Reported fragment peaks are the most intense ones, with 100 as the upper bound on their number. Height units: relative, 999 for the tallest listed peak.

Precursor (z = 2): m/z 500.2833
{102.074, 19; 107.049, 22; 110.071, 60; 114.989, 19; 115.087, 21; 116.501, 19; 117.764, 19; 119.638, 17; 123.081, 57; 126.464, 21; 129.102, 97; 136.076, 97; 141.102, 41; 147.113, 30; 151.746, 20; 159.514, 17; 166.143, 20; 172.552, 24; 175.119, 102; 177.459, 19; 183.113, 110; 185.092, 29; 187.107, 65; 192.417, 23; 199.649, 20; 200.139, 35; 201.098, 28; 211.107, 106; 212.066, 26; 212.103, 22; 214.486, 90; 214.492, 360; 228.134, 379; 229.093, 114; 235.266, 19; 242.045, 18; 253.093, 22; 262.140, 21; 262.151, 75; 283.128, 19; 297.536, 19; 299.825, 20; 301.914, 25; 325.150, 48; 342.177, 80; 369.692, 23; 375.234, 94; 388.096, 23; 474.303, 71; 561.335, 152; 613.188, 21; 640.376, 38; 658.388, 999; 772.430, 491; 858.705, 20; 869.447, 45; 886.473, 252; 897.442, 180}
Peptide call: INNPSVLSR (secure, 99%)
PTMs: none
Formula: C42H74N14O14
Calculated monoisotopic mass: 998.5509 Da
Error: +1.2 ppm
Bonds covered: 8 of 8
Source protein: Probable phosphoketolase (slr0453, P74690)
Position in protein: 225-233
Measured neutral mass: 998.552 Da
Order not shown by the fragments: none
Peak assignments: 175.119 [y1], 262.151 [y2], 375.234 [y3], 474.303 [y4], 561.335 [y5], 658.388 [y6], 772.430 [y7], 886.473 [y8], 228.134 [b2], 342.177 [b3], 640.376 [y6-18], 869.447 [y8-17], 211.107 [b2-17], 325.150 [b3-17], 200.139 [a2], 185.092 [internal PS], 187.107 [internal SV], 201.098 [internal NN-28], 212.103 [internal NP], 229.093 [internal NN]

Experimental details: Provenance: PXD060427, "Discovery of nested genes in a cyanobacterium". This sample is of Synechocystis sp. PCC 6803 origin. Sample details: strain: PCC 6803 wild type; material: cells; genotype: wild type carrying rhamnose-inducible FLAG-tagged protein plasmid; medium: CD medium, high-density cultivation; time: 24 h after rhamnose induction; extract: anti-FLAG co-immunoprecipitation eluate. Enzyme used for proteolysis: trypsin. Analysis was carried out on Q Exactive HF. Processing: isotope clusters collapsed and converted to charge 1; other peaks left as measured.